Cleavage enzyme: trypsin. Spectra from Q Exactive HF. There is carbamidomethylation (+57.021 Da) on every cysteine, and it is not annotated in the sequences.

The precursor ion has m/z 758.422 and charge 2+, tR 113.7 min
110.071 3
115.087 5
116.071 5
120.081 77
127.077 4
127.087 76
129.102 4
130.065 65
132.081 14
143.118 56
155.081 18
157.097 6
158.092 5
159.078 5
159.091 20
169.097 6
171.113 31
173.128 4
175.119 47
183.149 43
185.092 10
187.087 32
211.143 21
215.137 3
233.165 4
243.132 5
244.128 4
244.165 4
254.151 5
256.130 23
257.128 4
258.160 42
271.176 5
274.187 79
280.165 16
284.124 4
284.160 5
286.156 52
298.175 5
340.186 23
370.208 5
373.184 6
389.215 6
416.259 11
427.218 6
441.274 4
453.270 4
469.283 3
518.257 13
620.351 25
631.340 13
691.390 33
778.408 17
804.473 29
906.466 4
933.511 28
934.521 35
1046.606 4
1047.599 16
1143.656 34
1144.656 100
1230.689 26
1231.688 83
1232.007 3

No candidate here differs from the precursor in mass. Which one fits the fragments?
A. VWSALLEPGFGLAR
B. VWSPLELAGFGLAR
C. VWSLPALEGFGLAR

B, that is, VWSPLELAGFGLAR. b and y ions matched in the spectrum: 7 for A, 11 for B and 8 for C.

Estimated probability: 0.99
Fragment assignments:
m/z 175.119: y1
m/z 416.259: y4
m/z 620.351: y6
m/z 691.390: y7
m/z 804.473: y8
m/z 933.511: y9
m/z 1046.606: y10
m/z 1143.656: y11
m/z 1230.689: y12
m/z 286.156: b2
m/z 373.184: b3
m/z 158.092: y1-NH3
m/z 258.160: a2
m/z 280.165: internal-SPL-H2O
m/z 298.175: internal-SPL
m/z 340.186: internal-PLE
m/z 389.215: internal-LAGF
m/z 427.218: internal-SPLE
m/z 453.270: internal-PLEL
m/z 120.081: Imm-F
m/z 159.091: Imm-W